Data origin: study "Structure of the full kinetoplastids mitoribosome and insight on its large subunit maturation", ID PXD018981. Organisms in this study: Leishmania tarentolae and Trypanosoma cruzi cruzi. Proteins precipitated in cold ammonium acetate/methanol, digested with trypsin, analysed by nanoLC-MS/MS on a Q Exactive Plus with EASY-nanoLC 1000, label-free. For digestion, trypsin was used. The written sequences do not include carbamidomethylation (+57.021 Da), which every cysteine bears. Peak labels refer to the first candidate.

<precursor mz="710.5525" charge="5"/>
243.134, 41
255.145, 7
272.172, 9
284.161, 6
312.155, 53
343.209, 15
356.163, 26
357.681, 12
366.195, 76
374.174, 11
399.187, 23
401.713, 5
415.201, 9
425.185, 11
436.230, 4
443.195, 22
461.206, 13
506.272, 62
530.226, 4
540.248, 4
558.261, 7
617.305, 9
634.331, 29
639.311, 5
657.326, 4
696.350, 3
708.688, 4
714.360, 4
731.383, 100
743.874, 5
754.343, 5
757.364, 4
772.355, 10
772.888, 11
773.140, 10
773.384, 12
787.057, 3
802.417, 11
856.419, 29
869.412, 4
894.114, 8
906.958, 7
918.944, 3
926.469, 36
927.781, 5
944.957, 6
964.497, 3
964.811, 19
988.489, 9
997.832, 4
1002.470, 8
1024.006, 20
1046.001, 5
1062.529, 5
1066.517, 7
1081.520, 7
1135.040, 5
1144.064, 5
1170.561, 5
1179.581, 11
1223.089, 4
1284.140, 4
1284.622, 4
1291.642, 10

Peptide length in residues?
Number of residues: 32.

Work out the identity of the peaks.
y2 +PR (272.172), y3 +A (343.209), y4 +Y (506.272), y5 +Q (634.331), y6 +P (731.383), y6++ (366.195), y7 +A (802.417), y7++ (401.713), y12 (1291.642), y16++ (944.957), y17++ +D (1002.470), y18++ +K (1066.517), y19++ +H (1135.040), y20++ +A (1170.561), y23++ +GGL (1284.140), y23+++ (856.419), y24+++ +L (894.114), y25+++ +P (926.469), y26+++ +D (964.811), y27+++ +V (997.832), b2 +EL (243.134), b3 +M (374.174), b4 +S (461.206), b5 +P (558.261), b6 +V (657.326), b7 +D (772.355), b8 +P (869.412), y2-NH3 (255.145), y5-NH3 (617.305), y6-NH3 (714.360), y6-NH3++ (357.681), y14-H2O++ (772.888), y14-NH3++ (773.384), b3-H2O (356.163), b4-H2O (443.195), b5-H2O (540.248), b6-H2O (639.311), b7-H2O (754.343), internal-SPV (284.161), internal-PVD (312.155), internal-SPVD (399.187), internal-MSPV (415.201)

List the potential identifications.
ELMSPVDPLGGLAHKDYYRDPATGYAPQYAPR (99%)